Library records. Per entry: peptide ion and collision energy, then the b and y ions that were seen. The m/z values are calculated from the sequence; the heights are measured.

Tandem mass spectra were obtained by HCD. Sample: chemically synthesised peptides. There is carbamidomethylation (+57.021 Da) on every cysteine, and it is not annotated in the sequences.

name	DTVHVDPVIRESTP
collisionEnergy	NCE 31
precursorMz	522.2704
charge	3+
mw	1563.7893
116.071 ... 100.0% y1
217.082 ... 6.0% b2
217.118 ... 4.0% y2
334.156 ... 4.0% b6 2+
382.682 ... 3.0% b7 2+
453.209 ... 20.0% b4
552.278 ... 14.0% b5
566.809 ... 3.0% b10 2+
589.294 ... 5.0% y5
631.330 ... 7.0% b11 2+
667.305 ... 32.0% b6
674.846 ... 27.0% b12 2+
702.378 ... 23.0% y6
725.370 ... 23.0% b13 2+
764.357 ... 10.0% b7
801.446 ... 1.0% y7
863.426 ... 5.0% b8
976.510 ... 1.0% b9
//

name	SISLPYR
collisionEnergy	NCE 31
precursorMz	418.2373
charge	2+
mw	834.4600
175.119 ... 11.0% y1
201.123 ... 13.0% b2
288.155 ... 4.0% b3
338.182 ... 1.0% y2
435.235 ... 26.0% y3
548.319 ... 8.0% y4
635.351 ... 100.0% y5
//

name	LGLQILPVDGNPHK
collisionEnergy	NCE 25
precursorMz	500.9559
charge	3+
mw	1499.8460
147.113 ... 4.0% y1
171.113 ... 11.0% b2
276.648 ... 2.0% y5 2+
284.197 ... 8.0% b3
334.162 ... 2.0% y6 2+
381.224 ... 7.0% y3
412.255 ... 27.0% b4
432.222 ... 79.0% y8 2+
488.764 ... 25.0% y9 2+
525.340 ... 41.0% b5
545.306 ... 14.0% y10 2+
552.289 ... 13.0% y5
609.336 ... 13.0% y11 2+
638.424 ... 22.0% b6
665.878 ... 6.0% y12 2+
667.316 ... 36.0% y6
694.388 ... 17.0% y13 2+
735.476 ... 3.0% b7
766.384 ... 13.0% y7
863.437 ... 100.0% y8
976.521 ... 11.0% y9
1089.605 ... 4.0% y10
//

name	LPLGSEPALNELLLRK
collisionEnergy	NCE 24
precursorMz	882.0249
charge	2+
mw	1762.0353
211.144 ... 15.4% b2
324.228 ... 7.7% b3
597.324 ... 46.1% b6
720.414 ... 23.1% y13 2+
776.956 ... 23.1% y14 2+
808.972 ... 23.1% b15 2+
825.483 ... 100.0% y15 2+
885.552 ... 7.7% y7
1166.726 ... 92.3% y10
1295.768 ... 7.7% y11
1439.822 ... 15.4% y13
1552.906 ... 15.4% y14
//

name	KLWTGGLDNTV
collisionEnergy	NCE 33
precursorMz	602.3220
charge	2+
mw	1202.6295
118.086 ... 38.2% y1
219.134 ... 58.8% y2
242.186 ... 29.4% b2
428.266 ... 47.1% b3
529.313 ... 23.5% b4
543.783 ... 17.6% b10 2+
586.335 ... 11.8% b5
643.356 ... 35.3% b6
756.440 ... 64.7% b7
871.467 ... 100.0% b8
985.510 ... 100.0% b9
1086.558 ... 20.6% b10
//

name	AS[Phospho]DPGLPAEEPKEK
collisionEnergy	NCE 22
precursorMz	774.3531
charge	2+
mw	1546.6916
147.113 ... 2.0% y1
276.155 ... 2.0% y2
354.070 ... 3.0% b3
501.303 ... 11.0% y4
597.822 ... 100.0% y11 2+
621.228 ... 7.0% b6
630.346 ... 6.0% y5
655.335 ... 8.0% y12 2+
759.388 ... 2.0% y6
830.425 ... 2.0% y7
927.478 ... 74.0% y8
1047.403 ... 2.0% b10
1097.584 ... 2.0% y10
1194.636 ... 7.0% y11
//

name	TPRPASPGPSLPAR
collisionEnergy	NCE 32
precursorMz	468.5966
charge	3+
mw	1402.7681
172.108 ... 6.0% y3 2+
175.119 ... 18.0% y1
199.108 ... 2.0% b2
246.156 ... 3.0% y2
262.153 ... 3.0% b5 2+
305.669 ... 9.0% b6 2+
320.692 ... 73.0% y6 2+
343.209 ... 76.0% y3
349.203 ... 2.0% y7 2+
354.195 ... 4.0% b7 2+
355.209 ... 9.0% b3
382.706 ... 8.0% b8 2+
397.730 ... 26.0% y8 2+
431.233 ... 2.0% b9 2+
441.246 ... 1.0% y9 2+
456.293 ... 31.0% y4
474.749 ... 3.0% b10 2+
523.299 ... 15.0% b5
543.325 ... 71.0% y5
603.341 ... 4.0% y12 2+
610.331 ... 100.0% b6
640.378 ... 74.0% y6
651.867 ... 7.0% y13 2+
697.399 ... 70.0% y7
707.383 ... 2.0% b7
764.405 ... 60.0% b8
794.452 ... 9.0% y8
948.490 ... 3.0% b10
//

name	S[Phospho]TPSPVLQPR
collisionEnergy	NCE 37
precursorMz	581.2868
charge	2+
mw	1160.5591
175.119 ... 6.0% y1
272.172 ... 16.0% y2
355.221 ... 36.0% y6 2+
398.737 ... 4.0% y7 2+
400.230 ... 10.0% y3
447.264 ... 4.0% y8 2+
513.314 ... 32.0% y4
612.383 ... 15.0% y5
709.436 ... 100.0% y6
796.468 ... 93.0% y7
893.520 ... 22.0% y8
//

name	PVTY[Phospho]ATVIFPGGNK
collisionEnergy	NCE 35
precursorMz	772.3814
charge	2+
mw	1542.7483
147.113 ... 6.0% y1
197.128 ... 19.0% b2
261.156 ... 6.0% y2
298.176 ... 11.0% b3
318.177 ... 6.0% y3
375.199 ... 9.0% y4
472.251 ... 100.0% y5
541.206 ... 11.0% b4
612.243 ... 10.0% b5
619.320 ... 41.0% y6
713.291 ... 7.0% b6
732.404 ... 16.0% y7
812.359 ... 4.0% b7
831.472 ... 8.0% y8
925.443 ... 1.0% b8
932.520 ... 11.0% y9
1003.557 ... 9.0% y10
1246.587 ... 4.0% y11
1347.634 ... 5.0% y12
//

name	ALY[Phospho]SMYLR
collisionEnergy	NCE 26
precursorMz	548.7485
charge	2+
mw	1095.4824
175.119 ... 9.0% y1
185.128 ... 25.0% b2
288.203 ... 7.0% y2
428.158 ... 18.0% b3
451.266 ... 13.0% y3
513.230 ... 46.0% y7 2+
515.190 ... 5.0% b4
582.307 ... 10.0% y4
646.231 ... 1.0% b5
669.339 ... 33.0% y5
809.294 ... 2.0% b6
912.369 ... 100.0% y6
1025.453 ... 2.0% y7
//

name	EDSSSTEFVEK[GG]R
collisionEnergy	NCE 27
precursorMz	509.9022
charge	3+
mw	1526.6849
175.119 ... 9.0% y1
245.077 ... 7.0% b2
273.653 ... 3.0% y3 2+
323.188 ... 14.0% y4 2+
332.109 ... 1.0% b3
396.722 ... 19.0% y5 2+
417.257 ... 24.0% y2
419.141 ... 1.0% b4
461.243 ... 6.0% y6 2+
511.767 ... 17.0% y7 2+
546.299 ... 100.0% y3
555.283 ... 32.0% y8 2+
598.799 ... 20.0% y9 2+
607.221 ... 2.0% b6
642.315 ... 18.0% y10 2+
645.368 ... 66.0% y4
699.828 ... 4.0% y11 2+
736.263 ... 9.0% b7
792.436 ... 56.0% y5
883.332 ... 3.0% b8
921.479 ... 15.0% y6
1022.527 ... 4.0% y7
1109.559 ... 2.0% y8
//

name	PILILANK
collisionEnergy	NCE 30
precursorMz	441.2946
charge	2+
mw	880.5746
147.113 ... 15.0% y1
211.144 ... 64.0% b2
261.156 ... 30.0% y2
324.228 ... 31.0% b3
332.193 ... 31.0% y3
437.312 ... 10.0% b4
445.277 ... 35.0% y4
550.396 ... 4.0% b5
558.361 ... 32.0% y5
621.433 ... 2.0% b6
671.445 ... 100.0% y6
784.529 ... 32.0% y7
//

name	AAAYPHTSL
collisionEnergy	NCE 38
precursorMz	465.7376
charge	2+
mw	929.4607
110.071 ... 22.0% H immonium
132.102 ... 7.0% y1
143.081 ... 100.0% b2
214.119 ... 23.0% b3
219.134 ... 4.0% y2
306.150 ... 2.0% b6 2+
320.182 ... 4.0% y3
359.182 ... 1.0% y6 2+
457.241 ... 38.0% y4
554.293 ... 64.0% y5
717.357 ... 6.0% y6
788.394 ... 4.0% y7
859.431 ... 1.0% y8
//

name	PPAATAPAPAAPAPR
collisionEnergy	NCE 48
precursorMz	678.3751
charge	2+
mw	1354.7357
175.119 ... 22.5% y1
195.113 ... 65.0% b2
266.150 ... 87.5% b3
272.172 ... 42.5% y2
337.187 ... 100.0% b4
340.198 ... 12.5% y7 2+
424.243 ... 12.5% y9 2+
440.262 ... 60.0% y4
509.272 ... 7.5% b6
511.299 ... 25.0% y5
582.336 ... 15.0% y6
679.389 ... 45.0% y7
750.426 ... 10.0% y8
847.478 ... 85.0% y9
918.516 ... 27.5% y10
1019.563 ... 12.5% y11
1090.600 ... 7.5% y12
1161.637 ... 15.0% y13
//